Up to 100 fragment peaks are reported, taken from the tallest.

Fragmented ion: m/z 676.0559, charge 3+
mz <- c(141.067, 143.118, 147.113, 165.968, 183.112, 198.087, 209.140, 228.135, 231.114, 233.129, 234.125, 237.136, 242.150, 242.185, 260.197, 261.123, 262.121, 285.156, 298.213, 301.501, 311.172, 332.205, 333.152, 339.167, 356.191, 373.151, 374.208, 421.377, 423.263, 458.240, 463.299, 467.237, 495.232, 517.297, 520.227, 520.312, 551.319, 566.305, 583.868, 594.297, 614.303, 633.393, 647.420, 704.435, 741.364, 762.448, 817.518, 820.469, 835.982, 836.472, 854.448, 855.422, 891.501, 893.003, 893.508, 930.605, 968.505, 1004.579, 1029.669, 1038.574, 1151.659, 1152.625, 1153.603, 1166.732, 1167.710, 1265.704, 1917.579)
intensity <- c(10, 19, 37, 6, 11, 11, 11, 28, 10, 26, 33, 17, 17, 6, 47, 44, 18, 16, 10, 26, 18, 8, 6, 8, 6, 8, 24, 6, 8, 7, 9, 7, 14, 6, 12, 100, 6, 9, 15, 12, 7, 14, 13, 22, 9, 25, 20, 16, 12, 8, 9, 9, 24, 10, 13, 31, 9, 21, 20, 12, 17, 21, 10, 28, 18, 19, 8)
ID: AGINFGGSGVHVLLALPYIK (very strong)
Formula: C96H152N24O24 | Calculated monoisotopic mass: 2025.1411 Da | Mass error: +2.3 ppm | Matched intensity: 44% | Bond coverage: 13 of 19 | Order not shown by the fragments: A1-I3, G6-V10
Identified fragments: {"520.312": "y4", "260.197": "y2", "147.113": "y1", "930.605": "y8", "1166.732": "y10", "762.448": "y15++", "374.208": "int. LPY", "704.435": "y6", "817.518": "y7", "1029.669": "y9", "242.150": "b3", "285.156": "int. GIN", "583.868": "y10++", "633.393": "y5", "893.508": "y17++ iso1", "835.982": "y16++", "893.003": "y17++", "298.213": "int. LLA", "463.299": "int. HVLL", "339.167": "b4-NH3", "423.263": "y3", "242.185": "y2-H2O", "356.191": "b4"}

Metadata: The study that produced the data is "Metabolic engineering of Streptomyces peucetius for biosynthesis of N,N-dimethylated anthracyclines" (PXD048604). The sample derives from Streptomyces peucetius subsp. caesius. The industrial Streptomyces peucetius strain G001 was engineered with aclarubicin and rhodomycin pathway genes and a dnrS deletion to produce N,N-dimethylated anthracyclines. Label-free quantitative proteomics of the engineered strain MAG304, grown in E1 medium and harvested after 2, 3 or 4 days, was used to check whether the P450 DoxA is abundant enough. Protease: trypsin. Acquired on Q Exactive HF with HCD.